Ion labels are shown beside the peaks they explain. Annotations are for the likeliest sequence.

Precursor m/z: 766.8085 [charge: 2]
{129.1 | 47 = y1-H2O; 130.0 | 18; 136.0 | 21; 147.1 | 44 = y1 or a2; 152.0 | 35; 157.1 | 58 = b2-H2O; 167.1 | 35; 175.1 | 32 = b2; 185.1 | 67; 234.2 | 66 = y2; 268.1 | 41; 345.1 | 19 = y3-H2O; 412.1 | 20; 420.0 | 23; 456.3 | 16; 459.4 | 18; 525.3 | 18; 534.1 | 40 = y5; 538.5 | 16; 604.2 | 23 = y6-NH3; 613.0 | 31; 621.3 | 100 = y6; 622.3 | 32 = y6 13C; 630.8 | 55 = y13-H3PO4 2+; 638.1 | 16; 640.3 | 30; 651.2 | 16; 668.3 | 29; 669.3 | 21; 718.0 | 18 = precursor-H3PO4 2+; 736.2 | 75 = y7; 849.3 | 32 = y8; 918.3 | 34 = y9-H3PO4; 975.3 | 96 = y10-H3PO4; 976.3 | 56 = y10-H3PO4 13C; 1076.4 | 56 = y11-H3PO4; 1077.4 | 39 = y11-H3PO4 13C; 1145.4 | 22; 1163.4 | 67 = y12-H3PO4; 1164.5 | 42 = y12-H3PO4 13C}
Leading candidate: SSPSTGS[Phospho]LDSGNESK, 80%; else SSPST[Phospho]GSLDSGNESK, 10%

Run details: Sample from Mus musculus. Sample conditions: material: endothelial cells; extract: phosphopeptide enrichment, TiO2. Instrument used: Orbitrap Fusion Lumos. Expect fragment mass errors of up to 0.5 m/z.